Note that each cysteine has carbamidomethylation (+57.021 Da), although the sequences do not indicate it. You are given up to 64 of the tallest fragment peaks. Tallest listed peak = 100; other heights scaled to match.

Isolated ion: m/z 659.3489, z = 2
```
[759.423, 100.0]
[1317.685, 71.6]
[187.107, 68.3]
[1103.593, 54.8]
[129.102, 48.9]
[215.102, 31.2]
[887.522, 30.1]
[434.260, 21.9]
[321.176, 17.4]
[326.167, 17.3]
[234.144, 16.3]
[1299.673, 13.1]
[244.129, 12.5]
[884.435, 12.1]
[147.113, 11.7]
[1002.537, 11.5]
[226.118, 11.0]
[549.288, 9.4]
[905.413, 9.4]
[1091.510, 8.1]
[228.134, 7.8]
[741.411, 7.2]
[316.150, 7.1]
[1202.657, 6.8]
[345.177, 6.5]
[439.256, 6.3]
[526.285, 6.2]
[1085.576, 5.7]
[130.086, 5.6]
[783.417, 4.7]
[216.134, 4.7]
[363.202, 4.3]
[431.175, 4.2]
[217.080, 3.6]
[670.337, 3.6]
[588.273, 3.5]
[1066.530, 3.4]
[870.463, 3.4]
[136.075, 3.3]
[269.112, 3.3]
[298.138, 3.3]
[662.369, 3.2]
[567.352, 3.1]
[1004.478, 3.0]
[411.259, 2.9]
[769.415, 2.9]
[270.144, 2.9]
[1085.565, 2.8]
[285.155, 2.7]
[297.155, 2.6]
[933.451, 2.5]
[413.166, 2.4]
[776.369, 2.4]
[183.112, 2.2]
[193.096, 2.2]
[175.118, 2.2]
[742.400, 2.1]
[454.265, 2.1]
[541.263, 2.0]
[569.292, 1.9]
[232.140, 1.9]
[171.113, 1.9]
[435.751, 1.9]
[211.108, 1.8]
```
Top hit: DVTDKPLDLSSK
P(correct): 99%
Modified residues: none | Calculated monoisotopic mass: 1316.6824 Da | Mass error: +0.7 ppm | Share of listed intensity explained: 82% | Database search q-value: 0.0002 | Neutral mass: 1316.683 Da | Order not shown by the fragments: none
Identified fragments:
147.11 → y1
234.14 → y2
321.18 → y3
434.26 → y4
549.29 → y5
662.37 → y6
759.42 → y7
887.52 → y8
1002.54 → y9
1103.59 → y10
1202.66 → y11
215.10 → b2
316.15 → b3
431.18 → b4
884.44 → b8
129.10 → y1-H2O
130.09 → y1-NH3
216.13 → y2-H2O
741.41 → y7-H2O
742.40 → y7-NH3
435.75 → y8-NH3^2+
1085.58 → y10-H2O
298.14 → b3-H2O
413.17 → b4-H2O
541.26 → b5-H2O
1066.53 → b10-H2O
187.11 → a2
1317.69 → p
217.08 → int(TD)
244.13 → int(DK)
345.18 → int(TDK)
439.26 → int(PLDL)
454.27 → int(DKPL)
526.29 → int(PLDLS)
Looks chimeric with: INSVEQNDMLR/2 at m/z 659.82, with y1 175.12, b2 228.13, y6 776.37, y7 905.41, y8 1004.48, y9 1091.51

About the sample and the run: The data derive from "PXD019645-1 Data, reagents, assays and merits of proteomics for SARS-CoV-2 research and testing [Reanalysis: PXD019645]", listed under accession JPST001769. Cell line proteomes, likely fractionated for deep coverage and in part stable isotope labelled; LC-MS/MS on Orbitrap Fusion Lumos; reprocessed with MaxQuant. Digestion was done with trypsin. Instrument for these spectra: Orbitrap Fusion Lumos.